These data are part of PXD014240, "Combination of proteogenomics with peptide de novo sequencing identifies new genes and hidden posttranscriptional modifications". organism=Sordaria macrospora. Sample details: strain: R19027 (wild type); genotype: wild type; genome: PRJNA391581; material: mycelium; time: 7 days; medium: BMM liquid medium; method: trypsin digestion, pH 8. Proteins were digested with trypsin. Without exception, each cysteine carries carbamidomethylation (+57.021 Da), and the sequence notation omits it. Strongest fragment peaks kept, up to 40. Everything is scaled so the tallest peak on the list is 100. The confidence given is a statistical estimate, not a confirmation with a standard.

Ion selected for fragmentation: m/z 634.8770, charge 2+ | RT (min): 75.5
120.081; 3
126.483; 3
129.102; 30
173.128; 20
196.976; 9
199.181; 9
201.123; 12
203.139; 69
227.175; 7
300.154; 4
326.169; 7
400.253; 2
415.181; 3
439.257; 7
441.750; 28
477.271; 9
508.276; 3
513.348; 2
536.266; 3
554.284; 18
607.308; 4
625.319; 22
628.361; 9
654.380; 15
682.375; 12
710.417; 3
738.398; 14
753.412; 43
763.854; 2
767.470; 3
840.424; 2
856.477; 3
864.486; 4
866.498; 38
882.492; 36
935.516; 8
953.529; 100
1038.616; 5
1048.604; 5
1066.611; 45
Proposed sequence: SIKPIDLDAIIA
Confidence: 0.99
Calculated mass: 1267.7388 Da
Precursor error: +0.5 ppm
Share of listed intensity explained: 70%
Backbone bonds with an ion: 6 of 11
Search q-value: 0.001
Organism: Sordaria macrospora
Fragment matches: b9 953.53 | y2 203.14 | b10 1066.61 | b8 882.49 | b8 2+ 441.75 | int. PIDLDA 625.32 | a2 173.13 | int. PIDLD 554.28 | b6 654.38 | b2 201.12 | b9 2+ 477.27 | int. II-CO 199.18 | b9-H2O 935.52 | int. II 227.18 | int. PID 326.17 | int. PIDL 439.26 | b10-H2O 1048.60 | a10 1038.62 | b8-H2O 864.49 | int. LDA 300.15 | int. DLDA 415.18 | b7 767.47